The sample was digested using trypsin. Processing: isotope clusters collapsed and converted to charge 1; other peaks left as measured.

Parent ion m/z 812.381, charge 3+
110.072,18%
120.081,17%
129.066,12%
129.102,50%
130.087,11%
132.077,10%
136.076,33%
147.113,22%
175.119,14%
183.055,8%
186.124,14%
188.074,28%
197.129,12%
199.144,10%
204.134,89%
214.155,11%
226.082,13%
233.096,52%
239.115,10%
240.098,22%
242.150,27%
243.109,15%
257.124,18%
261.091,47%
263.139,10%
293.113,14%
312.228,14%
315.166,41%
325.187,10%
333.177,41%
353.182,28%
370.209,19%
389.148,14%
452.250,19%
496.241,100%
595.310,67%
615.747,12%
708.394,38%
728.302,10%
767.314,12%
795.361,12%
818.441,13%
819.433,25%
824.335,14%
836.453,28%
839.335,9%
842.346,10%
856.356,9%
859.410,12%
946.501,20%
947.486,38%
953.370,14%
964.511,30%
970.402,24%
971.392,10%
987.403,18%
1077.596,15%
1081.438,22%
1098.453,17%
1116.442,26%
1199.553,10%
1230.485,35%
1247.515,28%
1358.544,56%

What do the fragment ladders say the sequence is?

The precursor at m/z 812.381 with charge 3+ has a neutral mass of 2434.121 Da.

y fragments, read from the C-terminus, starting with one water and one proton (19.018):
y1 147.113: +128.095 = K
y2 204.134: +57.021 = G
y3 333.177: +129.043 = E
y4 496.241: +163.064 = Y
y5 595.310: +99.069 = V
y6 708.394: +113.084 = L/I
y7 836.453: +128.059 = Q
y8 964.511: +128.058 = Q
y9 1077.596: +113.085 = L/I
From the end of the y ladder to the whole peptide (MH+): 1357.53 = a gap, not read here

Beginning at a proton (1.007), read the b ions from the N-terminus:
b2 261.091: +260.084 = a mass that would fit E + M
b3 389.148: +128.057 = Q
b? 767.314: +378.166 = a gap, not read here
b? 824.335: +57.021 = G
b? 987.403: +163.068 = Y
b? 1116.442: +129.039 = E
b? 1230.485: +114.043 = N
b? 1358.544: +128.059 = Q

The steps fix <260.084>Q<378.166>GYENQLQQLVYEGK, where a mass stands for residues that they leave open. Mass does not tell L from I, so L stands for either.

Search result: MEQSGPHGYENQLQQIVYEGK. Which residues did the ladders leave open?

ME weighs 260.083, for the gap of 260.084.
SGPH weighs 378.165, for the gap of 378.166.
The peptide's calculated mass is 2434.122 Da.

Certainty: 0.99
Labelled peaks: y4 496.241, y2 204.134, y5 595.310, b12 1358.544, a2 233.096, y1-H2O 129.102, b2 261.091, y3-H2O 315.166, y3 333.177, y8-NH3 947.486, y6 708.394, b11 1230.485, imm. Y 136.076, y8 964.511, y7 836.453, QL internal 242.150, b10 1116.442, y7-NH3 819.433, y1 147.113, y8-H2O 946.501, QLQ internal 370.209, b9 987.403, QQ internal 257.124, imm. H 110.072, y9 1077.596, NQ internal 243.109, YE internal 293.113, y2-H2O 186.124, b8 824.335, b3 389.148, y7-H2O 818.441, b7 767.314, b11++ 615.747, QL-CO internal 214.155, y1-NH3 130.087, VY internal 263.139